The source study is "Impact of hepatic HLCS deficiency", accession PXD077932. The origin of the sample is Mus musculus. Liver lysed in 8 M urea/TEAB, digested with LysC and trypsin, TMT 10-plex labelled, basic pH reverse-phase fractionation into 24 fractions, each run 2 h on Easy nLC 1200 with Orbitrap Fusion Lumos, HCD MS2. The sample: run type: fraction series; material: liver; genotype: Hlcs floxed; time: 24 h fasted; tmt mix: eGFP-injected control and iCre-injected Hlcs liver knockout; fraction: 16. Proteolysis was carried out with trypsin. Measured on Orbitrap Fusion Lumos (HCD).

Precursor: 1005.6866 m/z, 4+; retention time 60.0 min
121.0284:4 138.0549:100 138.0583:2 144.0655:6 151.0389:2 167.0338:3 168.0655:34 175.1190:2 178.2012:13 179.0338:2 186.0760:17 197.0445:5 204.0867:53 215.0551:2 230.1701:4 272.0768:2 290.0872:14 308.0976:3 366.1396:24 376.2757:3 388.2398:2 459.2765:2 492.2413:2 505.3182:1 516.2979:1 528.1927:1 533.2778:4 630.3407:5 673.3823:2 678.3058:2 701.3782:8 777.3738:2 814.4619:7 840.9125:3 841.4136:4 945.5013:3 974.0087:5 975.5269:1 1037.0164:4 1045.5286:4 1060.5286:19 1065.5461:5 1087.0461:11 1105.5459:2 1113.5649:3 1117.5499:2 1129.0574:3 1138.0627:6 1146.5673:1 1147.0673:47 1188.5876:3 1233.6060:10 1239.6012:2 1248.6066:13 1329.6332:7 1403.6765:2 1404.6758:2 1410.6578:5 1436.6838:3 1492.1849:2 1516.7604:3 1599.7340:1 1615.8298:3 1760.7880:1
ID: (tmt)-GTAGNALMDGASQLVGEN(HexNAc4Hex5NeuGc1)R (high, 90%)
Formula: C155[13C]4H264N31[15N]O85S; Theoretical neutral mass: 4018.7144 Da; Error: +0.7 ppm; Matched intensity: 78%
Labelled peaks:
138.0549: HexNAc fragment
144.0655: HexNAc fragment
168.0655: HexNAc-2H2O
175.1190: y1
186.0760: HexNAc-H2O
204.0867: HexNAc
230.1701: intact tag
290.0872: NeuGc-H2O
308.0976: NeuGc
366.1396: HexHexNAc
388.2398: b2
459.2765: b3
516.2979: b4
528.1927: Hex2HexNAc
630.3407: b5
673.3823: a6
701.3782: b6
814.4619: b7
945.5013: b8
1045.5286: Y0(2+)
1060.5286: b9
1117.5499: b10
1147.0673: Y1(2+)
1188.5876: b11
1248.6066: Y2(2+)
1329.6332: Y3(2+)
1403.6765: b13
1404.6758: b13 isotope
1410.6578: Y4(2+)
1516.7604: b14
1615.8298: b15